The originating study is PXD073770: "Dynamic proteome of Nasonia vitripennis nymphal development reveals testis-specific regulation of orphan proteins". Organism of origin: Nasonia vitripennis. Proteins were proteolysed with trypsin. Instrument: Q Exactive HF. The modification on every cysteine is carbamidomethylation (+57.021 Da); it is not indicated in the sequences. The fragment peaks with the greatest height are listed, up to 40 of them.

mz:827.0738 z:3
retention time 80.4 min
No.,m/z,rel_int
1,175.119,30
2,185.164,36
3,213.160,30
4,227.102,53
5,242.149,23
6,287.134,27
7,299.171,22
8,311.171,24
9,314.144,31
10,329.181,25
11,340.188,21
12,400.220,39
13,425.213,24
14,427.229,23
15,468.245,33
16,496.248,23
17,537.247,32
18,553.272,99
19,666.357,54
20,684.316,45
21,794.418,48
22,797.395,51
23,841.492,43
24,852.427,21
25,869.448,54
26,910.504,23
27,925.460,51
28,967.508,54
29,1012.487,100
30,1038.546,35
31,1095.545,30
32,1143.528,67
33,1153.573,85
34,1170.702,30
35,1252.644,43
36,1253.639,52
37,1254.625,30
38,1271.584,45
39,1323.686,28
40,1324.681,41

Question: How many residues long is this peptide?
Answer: 24 residues in total.

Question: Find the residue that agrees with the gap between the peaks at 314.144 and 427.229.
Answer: Between the peaks lies a gap of 113.085, matching leucine or isoleucine (L/I), for which the residue mass is 113.084.

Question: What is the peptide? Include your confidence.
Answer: QNAILSGGGAPEIQMSMQLGAYSR, probability 0.99

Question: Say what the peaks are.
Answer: 1012.49: y(9); 553.27: y(5); 1143.53: y(10); 869.45: b(10); 666.36: y(6); 227.10: internal-PE; 925.46: y(8); 794.42: y(7); 1271.58: y(11); 468.25: internal-PEIQ; 314.14: b(3); 175.12: y(1); 1095.55: b(12); 425.21: y(3); 427.23: b(4); 496.25: y(4); 242.15: internal-IQ; 299.17: internal-NAI; 852.43: b(10)-NH3; 340.19: internal-PEI
Likely interfering peptide: ISQAVDAGIIFSTDSK [z=2] - 329.18: b(3); 400.22: b(4); 537.25: y(5); 684.32: y(6); 967.51: y(9); 1038.55: y(10); 1153.57: y(11); 1252.64: y(12); 1323.69: y(13)